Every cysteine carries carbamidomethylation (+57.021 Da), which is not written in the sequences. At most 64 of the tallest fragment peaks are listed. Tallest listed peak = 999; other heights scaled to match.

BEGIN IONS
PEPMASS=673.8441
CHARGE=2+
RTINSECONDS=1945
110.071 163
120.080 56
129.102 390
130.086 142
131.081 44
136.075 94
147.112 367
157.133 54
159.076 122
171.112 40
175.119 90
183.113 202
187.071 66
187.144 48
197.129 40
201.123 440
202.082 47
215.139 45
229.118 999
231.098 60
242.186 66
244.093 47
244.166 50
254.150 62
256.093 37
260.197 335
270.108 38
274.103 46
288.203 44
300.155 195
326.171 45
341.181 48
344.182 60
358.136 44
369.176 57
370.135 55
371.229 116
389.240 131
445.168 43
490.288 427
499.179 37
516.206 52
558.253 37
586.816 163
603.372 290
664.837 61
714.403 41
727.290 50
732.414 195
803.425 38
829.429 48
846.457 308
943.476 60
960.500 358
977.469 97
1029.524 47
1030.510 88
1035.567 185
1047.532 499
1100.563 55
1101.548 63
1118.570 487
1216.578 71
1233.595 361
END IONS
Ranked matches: {"LDASNNELTEIK": "confident, 99%"}
PTMs: none | Formula: C56H95N15O23 | Precursor error: +0.8 ppm | Explained intensity: 82% | Cleavages seen: 11 of 11 | Order taken from the database: none
Annotation:
| m/z | ion |
|---|---|
| 129.10 | y1-18 |
| 130.09 | y1-17 |
| 131.08 | internal AS-28 |
| 147.11 | y1 |
| 159.08 | internal AS |
| 187.07 | internal DA |
| 187.14 | internal LT-28 |
| 197.13 | internal LT-18 |
| 201.12 | a2 |
| 202.08 | internal SN |
| 215.14 | internal LT |
| 229.12 | b2 |
| 231.10 | internal TE |
| 242.19 | y2-18 |
| 244.09 | internal NE |
| 256.09 | internal DAS-18 |
| 260.20 | y2 |
| 274.10 | internal DAS |
| 300.16 | b3 |
| 326.17 | internal ELT-18 |
| 344.18 | internal ELT |
| 358.14 | internal NNE |
| 369.18 | b4-18 |
| 371.23 | y3-18 |
| 389.24 | y3 |
| 445.17 | internal SNNE |
| 490.29 | y4 |
| 603.37 | y5 |
| 664.84 | precursor-18(2+) |
| 714.40 | y6-18 |
| 727.29 | b7-17 |
| 732.41 | y6 |
| 829.43 | y7-17 |
| 846.46 | y7 |
| 943.48 | y8-17 |
| 960.50 | y8 |
| 1029.52 | y9-18 |
| 1030.51 | y9-17 |
| 1047.53 | y9 |
| 1100.56 | y10-18 |
| 1101.55 | y10-17 |
| 1118.57 | y10 |
| 1216.58 | y11-17 |
| 1233.60 | y11 |

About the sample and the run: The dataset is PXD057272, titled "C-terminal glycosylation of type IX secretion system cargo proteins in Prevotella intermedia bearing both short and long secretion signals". Sample: Prevotella intermedia ATCC 25611 = DSM 20706. Conditions of this sample: strain: ATCC 25611; medium: brain-heart infusion and tryptic soy broth with hemin, vitamin K and cysteine; time: 24 h growth. enzyme=trypsin. Mass spectrometer: Orbitrap Fusion Lumos.